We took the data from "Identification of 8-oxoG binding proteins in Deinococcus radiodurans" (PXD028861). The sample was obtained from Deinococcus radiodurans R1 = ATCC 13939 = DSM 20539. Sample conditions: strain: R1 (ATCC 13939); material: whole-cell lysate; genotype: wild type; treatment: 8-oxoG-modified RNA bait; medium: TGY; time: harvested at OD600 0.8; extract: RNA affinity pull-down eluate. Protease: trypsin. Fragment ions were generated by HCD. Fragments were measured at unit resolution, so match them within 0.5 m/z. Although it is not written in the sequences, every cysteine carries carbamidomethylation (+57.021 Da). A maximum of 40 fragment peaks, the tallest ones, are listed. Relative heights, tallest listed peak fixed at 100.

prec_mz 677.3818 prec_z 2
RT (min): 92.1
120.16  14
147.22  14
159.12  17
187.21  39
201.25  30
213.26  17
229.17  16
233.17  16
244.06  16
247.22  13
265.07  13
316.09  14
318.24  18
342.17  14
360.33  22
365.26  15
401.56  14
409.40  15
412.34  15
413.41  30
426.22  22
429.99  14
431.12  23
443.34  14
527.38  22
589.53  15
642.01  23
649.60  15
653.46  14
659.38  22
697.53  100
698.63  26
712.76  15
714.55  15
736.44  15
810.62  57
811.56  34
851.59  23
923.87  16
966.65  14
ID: EVMALLGLTPGPR (99%)
Modifications: none | Chemical formula: C60H104N16O17S | Matched intensity: 51% | Cleavages seen: 8 of 12 | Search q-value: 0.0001 | Protein match: A-adding tRNA nucleotidyltransferase (DR_1191, Q9RV39) | Residues: 385-397 | Protein's organism: Deinococcus radiodurans | Measured neutral mass: 1352.749 Da | Order not fixed by the main ion series: E1-V2, P10-R13
Identified fragments:
120.16  14 "unknown"
147.22  14 "unknown"
159.12  17 "unknown"
187.21  39 "unknown"
201.25  30 "a2"
213.26  17 "unknown"
229.17  16 "b2"
233.17  16 "unknown"
244.06  16 "unknown"
247.22  13 "unknown"
265.07  13 "unknown"
316.09  14 "unknown"
318.24  18 "unknown"
342.17  14 "b3-H2O"
360.33  22 "b3"
365.26  15 "unknown"
401.56  14 "unknown"
409.40  15 "y4-NH3"
412.34  15 "unknown"
413.41  30 "b4-H2O"
426.22  22 "y4"
429.99  14 "unknown"
431.12  23 "b4"
443.34  14 "unknown"
527.38  22 "y5"
589.53  15 "unknown"
642.01  23 "unknown"
649.60  15 "unknown"
653.46  14 "unknown"
659.38  22 "unknown"
697.53  100 "y7"
698.63  26 "y7 M+1"
712.76  15 "unknown"
714.55  15 "b7"
736.44  15 "unknown"
810.62  57 "y8"
811.56  34 "y8 M+1"
851.59  23 "unknown"
923.87  16 "y9"
966.65  14 "unknown"